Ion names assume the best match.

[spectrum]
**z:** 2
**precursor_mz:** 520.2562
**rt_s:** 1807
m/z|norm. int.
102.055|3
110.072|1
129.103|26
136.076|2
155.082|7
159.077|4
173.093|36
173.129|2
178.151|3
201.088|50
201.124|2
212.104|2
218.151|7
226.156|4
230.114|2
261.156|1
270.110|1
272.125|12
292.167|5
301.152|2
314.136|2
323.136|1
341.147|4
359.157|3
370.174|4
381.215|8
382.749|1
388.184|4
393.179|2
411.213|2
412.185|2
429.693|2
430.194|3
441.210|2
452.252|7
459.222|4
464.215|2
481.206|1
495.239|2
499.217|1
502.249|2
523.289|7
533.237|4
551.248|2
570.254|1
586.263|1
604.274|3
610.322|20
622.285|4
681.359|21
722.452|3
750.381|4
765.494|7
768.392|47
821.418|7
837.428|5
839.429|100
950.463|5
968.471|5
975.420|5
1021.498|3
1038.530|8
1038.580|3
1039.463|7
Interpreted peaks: 839.429 is y9+, 201.088 is b2+, 768.392 is y8+, 173.093 is a2+, 681.359 is y7+, 610.322 is y6+, 272.125 is b3+, 381.215 is y3+, 523.289 is y5+, 452.252 is y4+, 218.151 is y2+, 821.418 is y9-H2O+, 968.471 is y10+, 950.463 is b10+, 292.167 is int(YK), 750.381 is y8-H2O+, 159.077 is int(AS), 341.147 is b4-H2O+, 102.055 is imm E, 359.157 is b4+, 430.194 is b5+, 393.179 is int(SAAY), 201.124 is y2-NH3+, 212.104 is int(ASA-H2O), 136.076 is imm Y, 230.114 is int(ASA), 412.185 is b5-H2O+, 411.213 is y9-H2O++, 301.152 is int(ASAA), 570.254 is b7-H2O+, 499.217 is b6-H2O+
Best match: AEASASAAYKA, 99%
Precursor error: -0.3 ppm; Intensity explained: 74%; Bonds covered: 10 of 10; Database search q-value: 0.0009; Species: Homo sapiens; Order not shown by the fragments: none

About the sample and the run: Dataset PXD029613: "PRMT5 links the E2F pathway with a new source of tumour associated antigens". Species sampled: Homo sapiens. The sample: strain: HCT116; material: colon cancer cells. There was no protease digestion in this experiment. Instrument = Orbitrap Fusion Lumos.